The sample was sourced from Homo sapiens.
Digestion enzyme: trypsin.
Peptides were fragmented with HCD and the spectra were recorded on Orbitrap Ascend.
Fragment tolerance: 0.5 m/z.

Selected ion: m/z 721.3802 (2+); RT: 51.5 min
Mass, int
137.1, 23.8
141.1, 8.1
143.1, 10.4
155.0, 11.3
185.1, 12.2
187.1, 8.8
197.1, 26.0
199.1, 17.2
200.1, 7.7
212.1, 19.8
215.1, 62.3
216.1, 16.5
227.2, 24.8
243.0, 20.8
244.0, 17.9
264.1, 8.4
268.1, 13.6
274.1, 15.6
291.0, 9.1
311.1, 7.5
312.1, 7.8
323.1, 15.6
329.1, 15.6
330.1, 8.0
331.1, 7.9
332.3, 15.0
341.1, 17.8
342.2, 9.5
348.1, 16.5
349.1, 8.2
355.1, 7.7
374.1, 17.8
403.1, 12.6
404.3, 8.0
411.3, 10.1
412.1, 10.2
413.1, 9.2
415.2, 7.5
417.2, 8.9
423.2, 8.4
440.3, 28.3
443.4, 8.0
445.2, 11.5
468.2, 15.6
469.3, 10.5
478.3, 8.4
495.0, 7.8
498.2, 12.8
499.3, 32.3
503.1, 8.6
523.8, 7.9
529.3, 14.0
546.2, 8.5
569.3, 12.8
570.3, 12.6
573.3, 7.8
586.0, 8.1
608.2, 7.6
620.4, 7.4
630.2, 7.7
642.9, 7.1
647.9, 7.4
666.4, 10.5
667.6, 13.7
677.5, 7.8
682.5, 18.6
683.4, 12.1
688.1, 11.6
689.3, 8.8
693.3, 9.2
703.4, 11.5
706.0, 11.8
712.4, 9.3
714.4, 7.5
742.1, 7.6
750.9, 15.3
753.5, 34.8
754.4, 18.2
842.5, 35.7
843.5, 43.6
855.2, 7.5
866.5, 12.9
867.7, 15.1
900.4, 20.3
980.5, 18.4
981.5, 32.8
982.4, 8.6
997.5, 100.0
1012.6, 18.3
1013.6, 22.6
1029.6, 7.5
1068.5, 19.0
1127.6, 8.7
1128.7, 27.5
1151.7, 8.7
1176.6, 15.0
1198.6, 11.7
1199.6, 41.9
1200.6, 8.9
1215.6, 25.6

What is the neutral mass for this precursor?
By the relation M = (m/z − 1.00728) × 2, M is 1440.746 Da.

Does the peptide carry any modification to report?
Yes, modified as follows: a heavy SILAC label on R13.

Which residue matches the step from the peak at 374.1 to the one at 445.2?
The residue matching the gap of 71.1 is alanine (A), residue mass 71.0.

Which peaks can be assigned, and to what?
{"y_9": 997.5, "y_7": 843.5, "y_9(2+)": 499.3, "b_11": 1128.7, "y_11": 1215.6, "b_2": 227.2, "y_8": 900.4, "y_10": 1068.5, "b_3": 374.1, "a_2": 199.1, "y_4": 498.2, "y_1": 185.1, "y_11-17": 1198.6, "b_4": 445.2, "precursor-18(2+)": 712.4, "y_11(2+)": 608.2}

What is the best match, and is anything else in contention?
ILFAPGSEEAIER[Label:13C(6)15N(4)] (high, 99%)

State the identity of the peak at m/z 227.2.
The peak at m/z 227.2 is assigned to b_2, which represents the first 2 residues (IL), charge 1+.